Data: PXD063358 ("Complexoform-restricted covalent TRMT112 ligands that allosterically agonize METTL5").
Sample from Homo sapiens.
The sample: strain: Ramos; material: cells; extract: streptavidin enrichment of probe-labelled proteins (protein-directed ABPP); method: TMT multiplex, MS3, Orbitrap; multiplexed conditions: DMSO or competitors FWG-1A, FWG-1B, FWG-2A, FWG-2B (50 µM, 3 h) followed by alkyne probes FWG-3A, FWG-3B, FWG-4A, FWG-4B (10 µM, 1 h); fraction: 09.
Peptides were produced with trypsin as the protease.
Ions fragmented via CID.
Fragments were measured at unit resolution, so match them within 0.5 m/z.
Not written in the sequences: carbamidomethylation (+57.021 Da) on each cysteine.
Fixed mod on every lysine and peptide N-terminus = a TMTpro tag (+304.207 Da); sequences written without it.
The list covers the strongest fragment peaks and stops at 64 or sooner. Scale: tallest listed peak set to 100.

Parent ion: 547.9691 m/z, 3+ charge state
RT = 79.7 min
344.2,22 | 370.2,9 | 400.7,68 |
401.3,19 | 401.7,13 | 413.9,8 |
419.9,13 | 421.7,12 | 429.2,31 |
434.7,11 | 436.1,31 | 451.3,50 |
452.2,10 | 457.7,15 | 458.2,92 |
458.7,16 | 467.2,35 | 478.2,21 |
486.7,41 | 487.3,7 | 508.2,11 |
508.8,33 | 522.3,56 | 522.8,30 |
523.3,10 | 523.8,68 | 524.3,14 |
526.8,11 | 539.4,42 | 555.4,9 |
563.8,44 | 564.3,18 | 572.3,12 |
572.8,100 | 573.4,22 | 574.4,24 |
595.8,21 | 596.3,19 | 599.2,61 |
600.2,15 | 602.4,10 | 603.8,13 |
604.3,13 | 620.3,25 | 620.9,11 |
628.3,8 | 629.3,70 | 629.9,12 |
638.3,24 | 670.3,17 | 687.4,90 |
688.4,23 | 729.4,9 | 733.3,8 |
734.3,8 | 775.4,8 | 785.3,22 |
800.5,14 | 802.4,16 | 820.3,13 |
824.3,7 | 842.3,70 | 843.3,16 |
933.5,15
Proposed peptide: GVLLLGDAYNM(+15.99)R
How sure: 0.99
Mods: oxidation on M11 | Formula: C66[13C]7H121N17[15N]2O21S | Calculated mass: 1640.8881 Da | Error: -1.6 ppm | Explained intensity: 34% | Bonds covered: 7 of 11 | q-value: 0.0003 | Protein's organism: Homo sapiens | Precursor neutral mass: 1640.885 Da | Residues the ladder does not order: G1-L3, N10-R12
Fragment annotation:
m/z 436.1: y3
m/z 599.2: y4
m/z 670.3: y5
m/z 785.3: y6
m/z 842.3: y7
m/z 421.7: y7^2+
m/z 478.2: y8^2+
m/z 574.4: b3
m/z 687.4: b4
m/z 800.5: b5
m/z 429.2: b6^2+
m/z 486.7: b7^2+
m/z 522.3: b8^2+
m/z 603.8: b9^2+
m/z 824.3: y7-H2O
m/z 600.2: y4 13C
m/z 688.4: b4 13C
m/z 843.3: y7 13C